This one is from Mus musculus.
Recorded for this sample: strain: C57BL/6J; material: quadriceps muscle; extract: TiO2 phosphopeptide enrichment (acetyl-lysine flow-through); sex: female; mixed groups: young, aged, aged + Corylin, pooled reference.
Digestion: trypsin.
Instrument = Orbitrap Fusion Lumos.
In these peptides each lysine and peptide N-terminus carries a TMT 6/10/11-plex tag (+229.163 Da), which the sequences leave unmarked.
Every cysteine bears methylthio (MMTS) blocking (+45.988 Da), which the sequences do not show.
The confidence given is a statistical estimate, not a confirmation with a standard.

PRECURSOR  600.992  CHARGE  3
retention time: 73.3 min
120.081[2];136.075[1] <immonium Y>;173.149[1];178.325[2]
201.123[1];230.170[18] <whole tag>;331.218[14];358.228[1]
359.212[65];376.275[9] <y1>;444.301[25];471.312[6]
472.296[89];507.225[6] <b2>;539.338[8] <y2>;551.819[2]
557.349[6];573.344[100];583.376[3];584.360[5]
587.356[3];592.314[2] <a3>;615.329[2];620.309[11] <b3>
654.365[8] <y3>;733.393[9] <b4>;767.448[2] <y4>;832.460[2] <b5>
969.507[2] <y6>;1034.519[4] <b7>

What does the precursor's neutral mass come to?
With 1.00728 as the proton mass, (m/z − 1.00728) × 3 = 1799.954 Da.

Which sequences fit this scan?
CQILVSDIDYK
Confidence: 99%
Close rivals: none found

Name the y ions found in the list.
y1, y2, y3, y4 and y6.

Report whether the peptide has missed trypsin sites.
No missed sites.

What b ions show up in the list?
b2, b3, b4, b5 and b7.

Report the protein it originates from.
Nebulin (Neb, A0A571BF58), residues 3096 to 3106.